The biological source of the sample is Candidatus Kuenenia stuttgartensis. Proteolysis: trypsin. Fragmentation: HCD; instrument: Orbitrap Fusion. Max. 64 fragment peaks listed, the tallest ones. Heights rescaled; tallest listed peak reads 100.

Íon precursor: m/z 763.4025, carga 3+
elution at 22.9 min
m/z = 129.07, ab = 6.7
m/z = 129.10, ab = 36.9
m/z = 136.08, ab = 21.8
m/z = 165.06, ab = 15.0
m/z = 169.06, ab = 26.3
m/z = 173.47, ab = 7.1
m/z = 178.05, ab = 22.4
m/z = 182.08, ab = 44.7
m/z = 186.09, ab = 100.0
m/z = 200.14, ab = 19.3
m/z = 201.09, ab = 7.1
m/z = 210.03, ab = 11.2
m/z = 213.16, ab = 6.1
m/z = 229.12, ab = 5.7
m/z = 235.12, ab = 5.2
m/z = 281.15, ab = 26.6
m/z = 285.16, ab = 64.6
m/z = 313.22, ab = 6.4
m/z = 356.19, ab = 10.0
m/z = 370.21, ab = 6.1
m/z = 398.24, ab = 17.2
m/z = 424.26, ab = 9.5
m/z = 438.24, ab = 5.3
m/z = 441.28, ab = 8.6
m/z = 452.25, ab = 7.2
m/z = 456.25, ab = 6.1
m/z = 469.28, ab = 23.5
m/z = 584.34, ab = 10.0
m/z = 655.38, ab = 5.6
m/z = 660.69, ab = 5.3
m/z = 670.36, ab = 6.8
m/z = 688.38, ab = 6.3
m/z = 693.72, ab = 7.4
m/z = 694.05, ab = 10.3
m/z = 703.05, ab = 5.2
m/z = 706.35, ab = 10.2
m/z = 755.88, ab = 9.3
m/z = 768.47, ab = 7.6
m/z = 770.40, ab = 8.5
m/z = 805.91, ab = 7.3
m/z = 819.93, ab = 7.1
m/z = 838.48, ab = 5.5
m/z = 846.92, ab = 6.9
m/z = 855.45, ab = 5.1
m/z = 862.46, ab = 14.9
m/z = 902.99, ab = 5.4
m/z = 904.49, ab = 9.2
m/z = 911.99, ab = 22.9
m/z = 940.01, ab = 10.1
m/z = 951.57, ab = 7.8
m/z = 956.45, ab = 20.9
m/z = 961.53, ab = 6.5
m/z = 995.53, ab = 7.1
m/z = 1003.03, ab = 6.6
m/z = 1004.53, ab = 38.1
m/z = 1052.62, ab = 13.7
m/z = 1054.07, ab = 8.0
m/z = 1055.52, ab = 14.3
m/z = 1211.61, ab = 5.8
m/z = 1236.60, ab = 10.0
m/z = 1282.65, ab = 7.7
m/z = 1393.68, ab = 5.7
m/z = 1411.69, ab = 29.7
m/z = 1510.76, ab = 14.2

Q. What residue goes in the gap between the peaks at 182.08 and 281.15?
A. Taking the difference yields 99.07, in agreement with valine (V), residue mass 99.07.

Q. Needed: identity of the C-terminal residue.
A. Y (tyrosine).

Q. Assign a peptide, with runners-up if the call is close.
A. GQVLAKPGSITPHTKYEAEVY - almost certain

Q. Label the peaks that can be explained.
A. 182.08: y1; 281.15: y2; 1236.60: y10; 186.09: b2; 285.16: b3; 398.24: b4; 469.28: b5; 838.48: b9; 951.57: b10; 1052.62: b11; 904.49: b17^2; 940.01: b18^2; 1004.53: b19^2; 1054.07: b20^2; 169.06: b2-NH3; 452.25: b5-NH3; 995.53: b19-H2O^2; 441.28: a5; 200.14: int AK; 201.09: int EA; 213.16: int VL; 229.12: int EV; 235.12: int PH; 313.22: int LAK; 370.21: int KPGS; 456.25: int PGSIT; 136.08: immonium Y

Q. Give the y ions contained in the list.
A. y1, y2 and y10.

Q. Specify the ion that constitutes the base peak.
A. m/z 186.09 is b2: the first 2 residues (GQ), charge 1+.

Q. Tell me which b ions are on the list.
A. b2, b3, b4, b5, b9, b10, b11, b17, b18, b19 and b20.